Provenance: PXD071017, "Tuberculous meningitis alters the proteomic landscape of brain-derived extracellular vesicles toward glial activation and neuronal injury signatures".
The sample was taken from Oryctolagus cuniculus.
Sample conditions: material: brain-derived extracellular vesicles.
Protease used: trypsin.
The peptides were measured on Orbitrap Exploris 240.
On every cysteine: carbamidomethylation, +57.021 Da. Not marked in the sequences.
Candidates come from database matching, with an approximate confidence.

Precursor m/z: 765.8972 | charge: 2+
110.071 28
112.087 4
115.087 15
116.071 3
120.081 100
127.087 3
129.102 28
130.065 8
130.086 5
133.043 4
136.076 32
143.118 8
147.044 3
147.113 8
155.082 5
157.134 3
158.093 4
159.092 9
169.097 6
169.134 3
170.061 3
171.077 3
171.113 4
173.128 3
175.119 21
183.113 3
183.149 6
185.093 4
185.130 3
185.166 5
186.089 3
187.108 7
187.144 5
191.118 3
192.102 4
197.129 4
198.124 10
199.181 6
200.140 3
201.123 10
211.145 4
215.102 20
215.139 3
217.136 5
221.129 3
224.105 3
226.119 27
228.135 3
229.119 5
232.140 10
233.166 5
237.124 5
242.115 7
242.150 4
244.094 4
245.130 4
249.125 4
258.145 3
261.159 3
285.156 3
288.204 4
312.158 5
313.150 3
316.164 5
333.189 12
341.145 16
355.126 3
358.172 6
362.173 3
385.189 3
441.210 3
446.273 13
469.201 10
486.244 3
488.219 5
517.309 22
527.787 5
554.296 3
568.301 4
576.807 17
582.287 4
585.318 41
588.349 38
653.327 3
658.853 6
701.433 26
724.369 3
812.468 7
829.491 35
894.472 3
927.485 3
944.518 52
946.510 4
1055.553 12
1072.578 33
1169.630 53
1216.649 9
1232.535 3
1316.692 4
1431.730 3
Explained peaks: immonium R-NH3 (112.087) | immonium F (120.081) | LA-CO internal (157.134) | y1-NH3 (158.093) | y1 (175.119) | LA internal (185.130) | a2 (187.108) | LT-CO internal (187.144) | LT-H2O internal (197.129) | PQ-CO internal (198.124) | b2 (215.102) | LT internal (215.139) | FP-CO internal (217.136) | PQ internal (226.119) | y2 (232.140) | QL internal (242.150) | QD internal (244.094) | FP internal (245.130) | y3-NH3 (316.164) | y3 (333.189) | PQD internal (341.145) | b3 (362.173) | b4-H2O (441.210) | y4 (446.273) | y5 (517.309) | y10-H2O++ (527.787) | y11-NH3++ (576.807) | PQDQL internal (582.287) | y11++ (585.318) | y6 (588.349) | PQDQLA internal (653.327) | y12++ (658.853) | y7 (701.433) | y8-NH3 (812.468) | y8 (829.491) | y9-NH3 (927.485) | y9 (944.518) | y10-NH3 (1055.553) | y10 (1072.578) | y11 (1169.630) | y12 (1316.692) | y13 (1431.730)
Assignment: VDFPQDQLAALTGR
Conf.: 99%
Molecular formula: C67H107N19O22
Calculated monoisotopic mass: 1529.7838 Da
Precursor mass error: -2.6 ppm
Bonds covered: 13 of 13
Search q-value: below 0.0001
Organism: Oryctolagus cuniculus
Residues the ladder does not order: none